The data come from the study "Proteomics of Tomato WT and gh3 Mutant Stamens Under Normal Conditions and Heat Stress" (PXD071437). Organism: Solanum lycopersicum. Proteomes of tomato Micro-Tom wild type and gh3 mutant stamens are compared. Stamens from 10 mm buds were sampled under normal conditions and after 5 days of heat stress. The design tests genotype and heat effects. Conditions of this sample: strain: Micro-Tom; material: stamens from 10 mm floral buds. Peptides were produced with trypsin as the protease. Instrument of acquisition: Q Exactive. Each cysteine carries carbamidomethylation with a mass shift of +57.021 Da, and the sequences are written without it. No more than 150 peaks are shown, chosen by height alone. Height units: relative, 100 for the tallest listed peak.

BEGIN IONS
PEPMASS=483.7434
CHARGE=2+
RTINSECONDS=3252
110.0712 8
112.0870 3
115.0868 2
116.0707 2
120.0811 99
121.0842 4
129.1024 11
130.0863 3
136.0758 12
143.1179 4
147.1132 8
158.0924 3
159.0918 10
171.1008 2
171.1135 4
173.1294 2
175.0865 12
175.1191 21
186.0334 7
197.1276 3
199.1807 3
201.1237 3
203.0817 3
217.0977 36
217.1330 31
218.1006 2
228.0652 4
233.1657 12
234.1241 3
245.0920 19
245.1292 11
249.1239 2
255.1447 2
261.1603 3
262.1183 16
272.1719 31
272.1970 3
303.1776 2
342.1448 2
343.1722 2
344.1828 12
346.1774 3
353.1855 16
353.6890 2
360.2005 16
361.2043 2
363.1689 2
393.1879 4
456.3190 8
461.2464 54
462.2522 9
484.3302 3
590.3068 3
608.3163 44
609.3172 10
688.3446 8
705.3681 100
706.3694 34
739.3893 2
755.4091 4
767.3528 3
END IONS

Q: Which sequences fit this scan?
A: FNPFTGGAR (0.99)

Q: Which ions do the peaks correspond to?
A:
mz,ion
175.1191,y1 +R
303.1776,y3 +GA
360.2005,y4 +G
461.2464,y5 +T
608.3163,y6 +F
705.3681,y7 +P
353.1855,y7(2+)
262.1183,b2 +FN
158.0924,y1-17
343.1722,y4-17
590.3068,y6-18
688.3446,y7-17
344.1828,y7-18(2+)
245.0920,b2-17
342.1448,b3-17
234.1241,a2
217.1330,internal-PF-28
245.1292,internal-PF
249.1239,internal-FT
346.1774,internal-PFT
363.1689,internal-FTGG
112.0870,immonium R-17
120.0811,immonium F
121.0842,immonium F M+1
353.6890,y7(2+) M+1
361.2043,y4 M+1
462.2522,y5 M+1
609.3172,y6 M+1
706.3694,y7 M+1